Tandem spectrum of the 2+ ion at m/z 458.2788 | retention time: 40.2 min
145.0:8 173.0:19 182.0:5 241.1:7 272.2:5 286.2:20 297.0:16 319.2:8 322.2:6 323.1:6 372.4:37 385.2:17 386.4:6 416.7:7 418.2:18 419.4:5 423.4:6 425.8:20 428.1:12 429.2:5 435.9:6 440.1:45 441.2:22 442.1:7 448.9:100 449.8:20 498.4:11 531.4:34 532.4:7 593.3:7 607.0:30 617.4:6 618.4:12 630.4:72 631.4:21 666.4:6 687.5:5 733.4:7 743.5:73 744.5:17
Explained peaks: {"y3": 319.2, "y4": 418.2, "y5": 531.4, "y6": 630.4, "y7": 743.5, "y7^2": 372.4, "b2": 173.0, "b3": 286.2, "b4": 385.2, "b5": 498.4, "a2": 145.0, "precursor-H2O^2": 448.9, "b4 M+1": 386.4, "y4 M+1": 419.4, "y5 M+1": 532.4, "y6 M+1": 631.4, "y7 M+1": 744.5}
Putative peptide: TAIVLVDGK, 0.99
Modified residues: none
Monoisotopic mass: 914.5437 Da
Precursor mass error: -0.7 ppm
Precursor neutral mass: 914.543 Da
Order taken from the database: T1-A2, D7-K9

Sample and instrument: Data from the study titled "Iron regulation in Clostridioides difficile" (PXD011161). The sample was sourced from Clostridioides difficile 050-P50-2011. Experimental condition: material: cells (cytoplasmic proteome); genotype: wild type; treatment: high iron; dose: 15 µM iron; time: exponential growth phase; medium: Clostridium difficile minimal medium (CDMM). Enzyme used for proteolysis: trypsin. Spectra were recorded on LTQ Orbitrap Elite using CID fragmentation. Expect fragment mass errors of up to 0.5 m/z.